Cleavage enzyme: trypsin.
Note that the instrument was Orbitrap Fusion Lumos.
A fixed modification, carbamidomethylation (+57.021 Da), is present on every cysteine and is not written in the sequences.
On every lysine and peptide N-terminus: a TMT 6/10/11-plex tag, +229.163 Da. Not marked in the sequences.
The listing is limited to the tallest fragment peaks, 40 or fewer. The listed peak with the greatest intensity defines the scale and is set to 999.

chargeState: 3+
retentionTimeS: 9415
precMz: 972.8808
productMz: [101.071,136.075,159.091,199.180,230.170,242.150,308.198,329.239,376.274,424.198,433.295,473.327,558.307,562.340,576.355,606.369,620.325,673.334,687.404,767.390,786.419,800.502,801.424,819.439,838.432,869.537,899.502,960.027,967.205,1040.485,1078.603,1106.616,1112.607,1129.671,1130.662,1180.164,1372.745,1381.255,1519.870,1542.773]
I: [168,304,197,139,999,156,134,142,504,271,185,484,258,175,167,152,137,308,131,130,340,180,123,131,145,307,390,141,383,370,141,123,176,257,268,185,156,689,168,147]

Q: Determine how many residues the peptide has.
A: Its length is 19 residues.

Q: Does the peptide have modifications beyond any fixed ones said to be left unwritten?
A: Negative.

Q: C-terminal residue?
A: K, lysine.

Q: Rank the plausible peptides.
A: VNDDIIVNWVNETLKEAEK
ID confidence: 99%

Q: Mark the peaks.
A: 159.091 = imm W; 230.170 = cleaved tag; 329.239 = b1; 376.274 = y1; 558.307 = b3; 576.355 = y3; 673.334 = b4; 786.419 = b5; 899.502 = b6; 960.027 = y12^2; 967.205 = precursor-NH3^3; 1106.616 = b15^2; 1112.607 = b8; 1180.164 = y16^2; 1519.870 = y9

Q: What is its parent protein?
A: Lymphocyte cytosolic protein 1 (LCP1, A0ABI7ZKA3), residues 640 to 658.

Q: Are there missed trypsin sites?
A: 1 in total, after K15.